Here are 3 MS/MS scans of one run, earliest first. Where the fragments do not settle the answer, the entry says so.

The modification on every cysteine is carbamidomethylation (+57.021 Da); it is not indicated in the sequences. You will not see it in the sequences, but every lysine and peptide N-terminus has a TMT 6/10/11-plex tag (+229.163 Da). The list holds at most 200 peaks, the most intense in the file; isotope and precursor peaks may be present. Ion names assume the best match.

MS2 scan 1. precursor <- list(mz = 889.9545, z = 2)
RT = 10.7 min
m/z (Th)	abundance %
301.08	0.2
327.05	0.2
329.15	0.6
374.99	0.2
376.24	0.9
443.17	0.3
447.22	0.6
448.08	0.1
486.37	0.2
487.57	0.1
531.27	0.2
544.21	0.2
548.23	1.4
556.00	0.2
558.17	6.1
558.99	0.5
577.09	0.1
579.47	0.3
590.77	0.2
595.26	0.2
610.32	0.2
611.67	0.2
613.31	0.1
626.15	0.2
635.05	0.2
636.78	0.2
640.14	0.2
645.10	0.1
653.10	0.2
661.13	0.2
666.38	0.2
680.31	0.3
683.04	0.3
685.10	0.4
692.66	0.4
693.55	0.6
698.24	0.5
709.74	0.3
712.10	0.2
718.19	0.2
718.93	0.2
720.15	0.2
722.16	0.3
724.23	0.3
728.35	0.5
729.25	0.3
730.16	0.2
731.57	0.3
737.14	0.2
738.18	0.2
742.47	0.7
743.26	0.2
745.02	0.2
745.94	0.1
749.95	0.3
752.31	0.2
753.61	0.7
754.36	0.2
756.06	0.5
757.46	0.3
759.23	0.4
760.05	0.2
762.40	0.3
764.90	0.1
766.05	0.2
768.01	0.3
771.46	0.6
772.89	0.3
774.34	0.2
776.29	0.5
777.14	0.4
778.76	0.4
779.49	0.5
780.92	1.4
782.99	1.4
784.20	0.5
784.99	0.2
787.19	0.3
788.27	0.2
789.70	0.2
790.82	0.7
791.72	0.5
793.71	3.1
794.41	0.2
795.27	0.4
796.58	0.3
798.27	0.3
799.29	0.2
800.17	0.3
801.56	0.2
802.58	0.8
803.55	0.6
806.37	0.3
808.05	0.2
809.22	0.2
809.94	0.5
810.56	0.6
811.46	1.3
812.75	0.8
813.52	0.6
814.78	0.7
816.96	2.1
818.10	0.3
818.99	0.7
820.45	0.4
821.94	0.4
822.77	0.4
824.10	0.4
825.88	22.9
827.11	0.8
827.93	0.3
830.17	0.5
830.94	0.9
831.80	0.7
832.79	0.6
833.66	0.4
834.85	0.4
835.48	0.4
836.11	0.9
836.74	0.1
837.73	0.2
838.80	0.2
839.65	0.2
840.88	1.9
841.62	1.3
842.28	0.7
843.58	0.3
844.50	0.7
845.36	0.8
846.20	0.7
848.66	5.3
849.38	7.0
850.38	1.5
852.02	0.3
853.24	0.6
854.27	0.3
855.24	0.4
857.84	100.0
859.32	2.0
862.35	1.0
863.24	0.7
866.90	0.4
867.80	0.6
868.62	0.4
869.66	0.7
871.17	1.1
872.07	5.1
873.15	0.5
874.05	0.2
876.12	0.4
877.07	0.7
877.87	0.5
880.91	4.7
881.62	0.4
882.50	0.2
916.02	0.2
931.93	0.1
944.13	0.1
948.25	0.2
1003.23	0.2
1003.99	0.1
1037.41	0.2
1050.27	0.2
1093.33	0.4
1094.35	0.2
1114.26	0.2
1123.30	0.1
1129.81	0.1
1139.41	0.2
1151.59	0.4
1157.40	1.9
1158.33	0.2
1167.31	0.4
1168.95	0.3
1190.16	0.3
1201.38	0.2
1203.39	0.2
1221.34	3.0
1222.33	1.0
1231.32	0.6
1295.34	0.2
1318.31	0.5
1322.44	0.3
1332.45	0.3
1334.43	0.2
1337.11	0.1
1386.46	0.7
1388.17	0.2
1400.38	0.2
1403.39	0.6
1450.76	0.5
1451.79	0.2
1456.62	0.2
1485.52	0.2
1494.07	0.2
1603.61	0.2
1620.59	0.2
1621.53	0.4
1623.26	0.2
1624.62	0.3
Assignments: 558.17 is b3+; 558.99 is b3+ M+1; 880.91 is prec-H2O++; 1221.34 is y9+; 1222.33 is y9+ M+1
Assignment: VNDAM[+15.9949]NM[+15.9949]GHTAK (0.60)

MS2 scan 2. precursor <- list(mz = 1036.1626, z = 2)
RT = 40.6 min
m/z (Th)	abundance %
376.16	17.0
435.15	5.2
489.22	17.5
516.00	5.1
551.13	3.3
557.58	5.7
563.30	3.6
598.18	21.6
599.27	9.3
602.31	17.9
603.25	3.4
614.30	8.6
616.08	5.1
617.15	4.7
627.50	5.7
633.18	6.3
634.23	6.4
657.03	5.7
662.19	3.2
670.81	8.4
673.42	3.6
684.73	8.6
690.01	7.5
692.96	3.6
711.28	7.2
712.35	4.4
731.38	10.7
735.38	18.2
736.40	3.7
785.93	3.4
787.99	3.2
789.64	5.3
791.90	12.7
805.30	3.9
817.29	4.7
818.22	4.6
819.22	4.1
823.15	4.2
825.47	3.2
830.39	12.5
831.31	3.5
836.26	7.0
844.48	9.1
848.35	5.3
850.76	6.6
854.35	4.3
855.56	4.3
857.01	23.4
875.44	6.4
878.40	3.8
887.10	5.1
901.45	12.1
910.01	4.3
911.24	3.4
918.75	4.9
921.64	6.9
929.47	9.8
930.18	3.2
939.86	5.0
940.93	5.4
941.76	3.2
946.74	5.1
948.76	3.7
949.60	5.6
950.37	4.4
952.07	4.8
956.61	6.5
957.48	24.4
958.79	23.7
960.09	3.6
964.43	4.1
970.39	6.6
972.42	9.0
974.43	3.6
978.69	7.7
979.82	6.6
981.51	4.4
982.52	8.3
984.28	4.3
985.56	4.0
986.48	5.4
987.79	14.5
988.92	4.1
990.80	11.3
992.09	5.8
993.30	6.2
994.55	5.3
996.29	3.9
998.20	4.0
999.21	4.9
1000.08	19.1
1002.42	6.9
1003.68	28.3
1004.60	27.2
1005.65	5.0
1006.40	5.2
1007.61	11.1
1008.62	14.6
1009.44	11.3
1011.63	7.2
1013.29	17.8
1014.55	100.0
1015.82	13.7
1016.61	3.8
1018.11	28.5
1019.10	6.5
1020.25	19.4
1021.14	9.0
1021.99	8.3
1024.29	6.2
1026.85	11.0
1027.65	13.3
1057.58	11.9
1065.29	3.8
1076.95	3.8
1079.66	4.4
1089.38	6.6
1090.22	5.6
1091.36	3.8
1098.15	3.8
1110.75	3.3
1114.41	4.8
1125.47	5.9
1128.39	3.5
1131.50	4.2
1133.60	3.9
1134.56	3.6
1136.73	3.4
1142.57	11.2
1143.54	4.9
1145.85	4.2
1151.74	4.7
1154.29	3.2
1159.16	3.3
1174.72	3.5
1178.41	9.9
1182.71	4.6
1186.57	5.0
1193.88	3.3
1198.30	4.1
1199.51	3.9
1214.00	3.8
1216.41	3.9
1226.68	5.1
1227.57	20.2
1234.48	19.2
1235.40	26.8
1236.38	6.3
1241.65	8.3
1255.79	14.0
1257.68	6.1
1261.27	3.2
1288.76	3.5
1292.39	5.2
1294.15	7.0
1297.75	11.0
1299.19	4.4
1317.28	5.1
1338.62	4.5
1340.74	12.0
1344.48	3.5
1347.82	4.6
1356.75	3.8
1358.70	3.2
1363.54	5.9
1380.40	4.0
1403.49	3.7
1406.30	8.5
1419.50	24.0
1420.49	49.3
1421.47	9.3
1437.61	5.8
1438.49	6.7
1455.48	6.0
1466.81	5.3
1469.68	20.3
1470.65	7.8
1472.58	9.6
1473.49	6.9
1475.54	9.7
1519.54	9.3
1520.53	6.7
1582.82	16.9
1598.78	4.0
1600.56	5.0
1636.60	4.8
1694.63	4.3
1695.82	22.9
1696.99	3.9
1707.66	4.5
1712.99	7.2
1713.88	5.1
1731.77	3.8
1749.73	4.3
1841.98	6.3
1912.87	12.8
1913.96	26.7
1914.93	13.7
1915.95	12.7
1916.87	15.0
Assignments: 376.16 is y1+; 489.22 is y2+; 602.31 is y3+; 603.25 is y3+ M+1; 614.30 is b7++; 670.81 is b8++; 731.38 is y4+; 735.38 is b9++; 791.90 is b10++; 830.39 is b3+; 831.31 is b3+ M+1; 844.48 is y5+; 857.01 is y11++; 901.45 is a4+; 929.47 is b4+; 957.48 is y6+; 1014.55 is y7+; 1026.85 is prec-H2O++; 1057.58 is b5+; 1142.57 is y8+; 1143.54 is y8+ M+1; 1227.57 is b7+; 1241.65 is y9+; 1340.74 is b8+; 1469.68 is b9+; 1470.65 is b9+ M+1; 1582.82 is b10+; 1695.82 is b11+; 1696.99 is b11+ M+1; 1712.99 is y11+; 1713.88 is y11+ M+1
Assignment: EKNVQGIIEILK (0.99)
Modifications: only the fixed ones; Precursor error: +4.1 ppm; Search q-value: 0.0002; Source protein: Leucine-rich PPR motif-containing protein, mitochondrial (LRPPRC, P42704); Species: Homo sapiens; Residues whose order the peaks leave open: K2-N3

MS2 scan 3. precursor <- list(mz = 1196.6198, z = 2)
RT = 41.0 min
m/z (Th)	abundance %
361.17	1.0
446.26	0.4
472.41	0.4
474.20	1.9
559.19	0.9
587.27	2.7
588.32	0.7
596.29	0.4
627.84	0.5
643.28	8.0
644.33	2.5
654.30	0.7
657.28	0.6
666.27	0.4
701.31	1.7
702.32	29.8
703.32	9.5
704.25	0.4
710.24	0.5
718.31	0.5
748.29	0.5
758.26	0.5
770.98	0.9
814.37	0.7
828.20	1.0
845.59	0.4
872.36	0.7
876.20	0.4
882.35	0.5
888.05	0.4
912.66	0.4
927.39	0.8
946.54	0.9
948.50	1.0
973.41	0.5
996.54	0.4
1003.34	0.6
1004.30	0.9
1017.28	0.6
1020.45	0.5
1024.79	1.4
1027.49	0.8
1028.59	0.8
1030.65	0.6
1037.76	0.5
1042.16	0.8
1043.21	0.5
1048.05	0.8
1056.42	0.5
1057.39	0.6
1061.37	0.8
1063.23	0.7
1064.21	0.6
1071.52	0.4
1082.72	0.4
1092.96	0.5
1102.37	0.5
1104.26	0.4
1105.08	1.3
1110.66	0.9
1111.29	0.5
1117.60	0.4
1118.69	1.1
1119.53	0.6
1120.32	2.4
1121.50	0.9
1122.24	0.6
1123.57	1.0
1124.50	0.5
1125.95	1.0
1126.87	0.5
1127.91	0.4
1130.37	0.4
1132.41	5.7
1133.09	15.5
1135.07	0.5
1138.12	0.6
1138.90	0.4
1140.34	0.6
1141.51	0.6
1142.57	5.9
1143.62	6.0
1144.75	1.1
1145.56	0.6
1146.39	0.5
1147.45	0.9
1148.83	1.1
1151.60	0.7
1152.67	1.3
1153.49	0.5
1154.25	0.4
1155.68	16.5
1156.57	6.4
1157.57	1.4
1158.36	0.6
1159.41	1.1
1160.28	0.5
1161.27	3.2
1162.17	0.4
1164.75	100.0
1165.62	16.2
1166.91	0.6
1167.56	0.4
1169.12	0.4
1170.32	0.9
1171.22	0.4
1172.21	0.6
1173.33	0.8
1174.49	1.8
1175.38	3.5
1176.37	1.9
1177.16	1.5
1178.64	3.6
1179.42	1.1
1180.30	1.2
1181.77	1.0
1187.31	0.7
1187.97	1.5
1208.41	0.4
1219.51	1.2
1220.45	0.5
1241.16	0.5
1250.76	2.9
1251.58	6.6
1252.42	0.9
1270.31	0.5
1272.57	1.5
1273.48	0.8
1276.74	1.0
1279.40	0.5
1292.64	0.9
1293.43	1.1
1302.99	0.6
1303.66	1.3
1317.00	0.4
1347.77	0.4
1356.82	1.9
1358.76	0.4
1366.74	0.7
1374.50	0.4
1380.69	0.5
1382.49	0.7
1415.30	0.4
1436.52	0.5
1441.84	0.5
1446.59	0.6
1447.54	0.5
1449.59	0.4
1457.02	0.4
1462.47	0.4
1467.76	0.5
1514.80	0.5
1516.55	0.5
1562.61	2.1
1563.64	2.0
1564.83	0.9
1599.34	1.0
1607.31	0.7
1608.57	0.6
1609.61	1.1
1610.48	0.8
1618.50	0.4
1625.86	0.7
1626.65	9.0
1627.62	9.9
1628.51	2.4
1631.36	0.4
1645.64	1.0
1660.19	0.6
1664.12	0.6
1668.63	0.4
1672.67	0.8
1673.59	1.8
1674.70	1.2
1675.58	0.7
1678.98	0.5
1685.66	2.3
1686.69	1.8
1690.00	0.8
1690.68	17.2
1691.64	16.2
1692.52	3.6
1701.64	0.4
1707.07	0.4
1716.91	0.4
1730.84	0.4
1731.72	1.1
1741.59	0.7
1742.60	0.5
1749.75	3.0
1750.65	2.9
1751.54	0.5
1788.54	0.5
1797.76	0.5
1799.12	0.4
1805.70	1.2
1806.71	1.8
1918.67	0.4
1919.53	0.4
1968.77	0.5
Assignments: 587.27 is b3+; 588.32 is b3+ M+1; 643.28 is y6+; 644.33 is y6+ M+1; 702.32 is b4+; 703.32 is b4+ M+1; 1120.32 is y10+; 1121.50 is y10+ M+1; 1155.68 is b9-H2O+; 1156.57 is b9-H2O+ M+1; 1690.68 is y16+; 1691.64 is y16+ M+1; 1749.75 is b14+; 1750.65 is b14+ M+1
Assignment: MLLDPM[+15.9949]GGIVM[+15.9949]TNDGNAILR (0.90)
Modifications: oxidation on M6 and oxidation on M11; Precursor error: +3.6 ppm; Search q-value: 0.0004; Source protein: T-complex protein 1 subunit gamma (CCT3, P49368); Species: Homo sapiens; Residues whose order the peaks leave open: M1-L3, P5-V10, M11-D14, G15-R20

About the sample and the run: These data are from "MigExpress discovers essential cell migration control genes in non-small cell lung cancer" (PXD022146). Material from Homo sapiens was analysed. Proteomes of 54 non-small cell lung cancer cell lines, classed by measured migration speed, were profiled to find genes whose expression differs between fast- and slow-migrating cells. Cell lines were multiplexed with TMT10plex together with a pooled reference, and each plex was fractionated before LC-MS. Conditions of this sample: material: cultured cells (cell lysate); medium: RPMI with 10% FBS. Protease used: trypsin. Mass spectrometer Orbitrap Fusion Lumos, fragmentation CID. Low-resolution MS/MS; allow 0.5 m/z on fragment masses.